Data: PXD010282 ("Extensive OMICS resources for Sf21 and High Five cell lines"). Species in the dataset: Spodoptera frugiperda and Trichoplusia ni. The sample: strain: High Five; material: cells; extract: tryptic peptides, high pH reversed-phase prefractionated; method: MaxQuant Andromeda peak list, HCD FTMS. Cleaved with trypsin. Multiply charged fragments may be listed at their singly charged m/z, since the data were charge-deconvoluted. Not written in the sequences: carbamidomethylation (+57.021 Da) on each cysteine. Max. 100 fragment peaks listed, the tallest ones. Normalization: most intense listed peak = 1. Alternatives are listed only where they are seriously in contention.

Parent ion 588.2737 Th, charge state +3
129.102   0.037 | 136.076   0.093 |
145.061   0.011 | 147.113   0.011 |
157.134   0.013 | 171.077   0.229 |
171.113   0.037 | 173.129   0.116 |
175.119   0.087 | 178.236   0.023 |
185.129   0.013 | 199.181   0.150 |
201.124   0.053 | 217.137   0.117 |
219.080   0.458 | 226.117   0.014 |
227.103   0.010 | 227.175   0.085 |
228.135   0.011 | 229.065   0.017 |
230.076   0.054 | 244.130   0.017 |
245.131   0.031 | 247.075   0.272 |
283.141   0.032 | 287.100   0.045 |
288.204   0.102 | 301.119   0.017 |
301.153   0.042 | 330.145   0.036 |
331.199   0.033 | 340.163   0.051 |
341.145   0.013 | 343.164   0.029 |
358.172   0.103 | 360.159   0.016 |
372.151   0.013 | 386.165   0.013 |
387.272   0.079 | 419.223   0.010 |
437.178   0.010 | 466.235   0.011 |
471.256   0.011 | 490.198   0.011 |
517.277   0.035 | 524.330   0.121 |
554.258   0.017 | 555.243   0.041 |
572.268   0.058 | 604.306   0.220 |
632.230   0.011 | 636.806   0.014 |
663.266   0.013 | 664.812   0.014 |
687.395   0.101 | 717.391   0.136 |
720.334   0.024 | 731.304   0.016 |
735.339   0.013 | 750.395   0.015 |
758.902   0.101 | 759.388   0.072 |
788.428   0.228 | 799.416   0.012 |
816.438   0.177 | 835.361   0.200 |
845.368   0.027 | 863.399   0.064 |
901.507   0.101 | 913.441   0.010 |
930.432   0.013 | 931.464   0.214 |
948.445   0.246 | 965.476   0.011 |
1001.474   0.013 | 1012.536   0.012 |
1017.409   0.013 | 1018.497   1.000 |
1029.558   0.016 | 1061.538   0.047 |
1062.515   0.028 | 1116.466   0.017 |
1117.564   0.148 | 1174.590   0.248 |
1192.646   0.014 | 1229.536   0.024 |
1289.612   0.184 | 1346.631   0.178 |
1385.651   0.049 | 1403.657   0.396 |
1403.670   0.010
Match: DMLGGN[Deamidated]GVSDEYHVIR
Confidence in the match: very likely, 95%
Competing matches: none in contention
Calculated monoisotopic mass: 1761.7992 Da; Mass error: +0.0 ppm; Share of listed intensity explained: 59%; Bonds covered: 14 of 15; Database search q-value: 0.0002; Protein: glutaryl-CoA dehydrogenase (ETF) (LOC113498745, A0A7E5W243); Species: Trichoplusia ni; Observed mass: 1761.799 Da; Residues whose order the peaks leave open: D1-M2
Labelled peaks:
| m/z | ion |
|---|---|
| 136.076 | Y immonium |
| 171.113 | int LG |
| 175.119 | y1 |
| 217.137 | int ML-28 |
| 219.080 | a2 |
| 226.117 | int GVS-18 |
| 228.135 | int LGG |
| 229.065 | b2-18 |
| 230.076 | int GGN[Deamidated] |
| 244.130 | int GVS |
| 245.131 | int ML |
| 247.075 | b2 |
| 287.100 | int GGN[Deamidated]G |
| 288.204 | y2 |
| 343.164 | int LGGN[Deamidated] |
| 360.159 | b3 |
| 387.272 | y3 |
| 466.235 | y7(2+) |
| 524.330 | y4 |
| 664.812 | y12-18(2+) |
| 687.395 | y5 |
| 799.416 | y6-17 |
| 816.438 | y6 |
| 931.464 | y7 |
| 1001.474 | y8-17 |
| 1018.497 | y8 |
| 1117.564 | y9 |
| 1174.590 | y10 |
| 1289.612 | y11 |
| 1346.631 | y12 |
| 1385.651 | y13-18 |
| 1403.657 | y13 |